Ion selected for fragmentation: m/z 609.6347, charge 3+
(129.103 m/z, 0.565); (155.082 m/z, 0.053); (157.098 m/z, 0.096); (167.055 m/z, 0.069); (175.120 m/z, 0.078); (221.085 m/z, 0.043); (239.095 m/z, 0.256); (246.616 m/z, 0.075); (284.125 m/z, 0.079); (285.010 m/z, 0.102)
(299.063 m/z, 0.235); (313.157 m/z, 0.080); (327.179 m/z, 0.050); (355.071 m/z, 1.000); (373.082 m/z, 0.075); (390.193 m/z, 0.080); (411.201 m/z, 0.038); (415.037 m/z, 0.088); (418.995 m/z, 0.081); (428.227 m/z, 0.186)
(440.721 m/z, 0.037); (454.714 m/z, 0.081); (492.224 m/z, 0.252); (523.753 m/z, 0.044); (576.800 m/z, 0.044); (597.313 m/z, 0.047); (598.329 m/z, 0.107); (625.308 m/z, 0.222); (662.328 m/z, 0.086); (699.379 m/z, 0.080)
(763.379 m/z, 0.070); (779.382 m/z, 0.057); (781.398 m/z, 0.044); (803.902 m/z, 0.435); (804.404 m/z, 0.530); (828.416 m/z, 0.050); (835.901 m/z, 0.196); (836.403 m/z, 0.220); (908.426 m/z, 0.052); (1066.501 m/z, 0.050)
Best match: GVP(ox)GRP(ox)GQPGETGLP(ox)GM(ox)R [40%]
Measured neutral mass: 1825.882 Da
Ions assigned: 175.120: y1; 492.224: y4; 246.616: y4^2; 662.328: y6; 763.379: y7; 523.753: y10^2; 779.382: y15^2; 835.901: y16^2; 157.098: b2; 781.398: b8; 428.227: y4-CH4SO; 598.329: y6-CH4SO; 699.379: y7-CH4SO; 803.902: y16-CH4SO^2; 129.103: a2; 284.125: PGE internal; 327.179: P(ox)GR internal; 625.308: P(ox)GRP(ox)GQ internal; 804.404: y16-CH4SO^2 iso1; 836.403: y16^2 iso1

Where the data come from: The protein sample was treated with trypsin for digestion. Spectrometer: Q Exactive HF.